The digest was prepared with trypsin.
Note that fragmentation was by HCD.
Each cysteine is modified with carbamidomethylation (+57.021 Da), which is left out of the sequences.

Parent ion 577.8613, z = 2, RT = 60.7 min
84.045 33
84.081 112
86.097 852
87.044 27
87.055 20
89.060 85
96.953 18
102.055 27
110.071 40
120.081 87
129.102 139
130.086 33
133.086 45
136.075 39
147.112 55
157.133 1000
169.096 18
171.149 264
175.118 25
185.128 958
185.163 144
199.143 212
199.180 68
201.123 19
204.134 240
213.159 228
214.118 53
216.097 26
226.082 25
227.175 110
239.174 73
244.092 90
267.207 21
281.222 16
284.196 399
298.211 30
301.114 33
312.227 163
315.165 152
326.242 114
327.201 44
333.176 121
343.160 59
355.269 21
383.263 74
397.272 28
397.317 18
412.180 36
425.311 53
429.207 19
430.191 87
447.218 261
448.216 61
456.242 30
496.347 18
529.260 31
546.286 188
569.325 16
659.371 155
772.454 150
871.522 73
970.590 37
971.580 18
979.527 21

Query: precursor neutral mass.
By the relation M = (m/z − 1.00728) × 2, M is 1153.708 Da.

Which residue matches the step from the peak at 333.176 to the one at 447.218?
The spacing of 114.042 matches asparagine (N), whose residue mass is 114.043.

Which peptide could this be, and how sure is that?
AIVVLLVNEGK
Estimated probability: 99%
Next best: none found

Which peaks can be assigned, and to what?
ion	m/z
immonium E-H2O	84.045
immonium K-NH3	84.081
immonium L/I	86.097
immonium N	87.055
immonium E	102.055
y1-H2O	129.102
y1-NH3	130.086
y1	147.112
a2	157.133
int VV-CO	171.149
b2	185.128
int IV-CO	185.163
int VV	199.143
int LL-CO	199.180
y2	204.134
int IV	213.159
int VN	214.118
int NE-CO	216.097
int NE-H2O	226.082
int LL	227.175
int NE	244.092
b3	284.196
int NEG	301.114
int IVV	312.227
y3-H2O	315.165
int VLL	326.242
int LVN	327.201
y3	333.176
int VNE	343.160
a4	355.269
b4	383.263
int IVVL	425.311
y4-H2O	429.207
y4-NH3	430.191
y4	447.218
int LVNE	456.242
b5	496.347
y5-NH3	529.260
y5	546.286
y6	659.371
y7	772.454
y8	871.522
y9	970.590

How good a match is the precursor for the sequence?
Error in ppm: +0.9 (calculated m/z 577.8608).